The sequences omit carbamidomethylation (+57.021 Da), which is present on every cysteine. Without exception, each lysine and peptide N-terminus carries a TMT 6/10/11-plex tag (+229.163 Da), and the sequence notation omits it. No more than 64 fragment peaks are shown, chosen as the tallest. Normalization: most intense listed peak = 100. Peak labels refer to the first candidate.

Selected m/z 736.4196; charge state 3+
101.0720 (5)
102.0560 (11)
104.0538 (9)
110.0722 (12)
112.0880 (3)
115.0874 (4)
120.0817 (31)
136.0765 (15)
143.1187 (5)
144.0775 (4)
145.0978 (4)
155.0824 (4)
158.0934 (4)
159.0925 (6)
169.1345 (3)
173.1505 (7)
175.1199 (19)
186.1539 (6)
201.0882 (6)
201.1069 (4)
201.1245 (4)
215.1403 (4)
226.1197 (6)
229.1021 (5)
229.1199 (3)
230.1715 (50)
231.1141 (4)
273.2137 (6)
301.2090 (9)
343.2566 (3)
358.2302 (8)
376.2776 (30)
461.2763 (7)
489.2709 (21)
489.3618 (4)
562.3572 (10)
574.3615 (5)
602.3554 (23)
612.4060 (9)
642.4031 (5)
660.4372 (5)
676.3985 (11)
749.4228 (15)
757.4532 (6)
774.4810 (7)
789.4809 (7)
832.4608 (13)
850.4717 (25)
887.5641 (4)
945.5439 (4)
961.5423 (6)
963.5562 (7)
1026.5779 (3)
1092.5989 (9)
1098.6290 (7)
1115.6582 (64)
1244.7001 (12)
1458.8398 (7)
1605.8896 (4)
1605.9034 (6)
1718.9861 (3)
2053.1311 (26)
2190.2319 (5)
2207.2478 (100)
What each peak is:
m/z 175.1199: y1
m/z 660.4372: y4
m/z 774.4810: y5
m/z 887.5641: y6
m/z 1115.6582: y8
m/z 1244.7001: y9
m/z 1458.8398: y11
m/z 1605.9034: y12
m/z 1718.9861: y13
m/z 301.2090: b1
m/z 358.2302: b2
m/z 489.2709: b3
m/z 602.3554: b4
m/z 749.4228: b5
m/z 850.4717: b6
m/z 963.5562: b7
m/z 1092.5989: b8
m/z 158.0934: y1-NH3
m/z 757.4532: y5-NH3
m/z 1098.6290: y8-NH3
m/z 832.4608: b6-H2O
m/z 945.5439: b7-H2O
m/z 273.2137: a1
m/z 461.2763: a3
m/z 574.3615: a4
m/z 2207.2478: precursor
m/z 201.1069: int(PM-CO)
m/z 215.1403: int(TI)
m/z 229.1021: int(PM)
m/z 102.0560: imm E
m/z 104.0538: imm M
m/z 112.0880: imm R-NH3
m/z 120.0817: imm F
m/z 230.1715: cleaved tag
First choice: AGMIFTIEPMINAGKR (prob. 0.99)
Modifications: only the fixed ones | Elemental formula: C93[13C]8H169N23[15N]2O25S2 | Theoretical neutral mass: 2206.2372 Da | Precursor mass error: -0.1 ppm | Species: Cupriavidus necator | Neutral mass: 2206.237 Da | Order not fixed by the main ion series: P9-M10, A13-K15

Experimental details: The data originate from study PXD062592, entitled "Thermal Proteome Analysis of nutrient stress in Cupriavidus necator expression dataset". Origin (species): Cupriavidus necator H16. The sample: strain: H16; material: cells. Proteins were cut into peptides with trypsin. Which instrument? Q Exactive. The software merged each recognised isotope cluster into one peak at charge 1.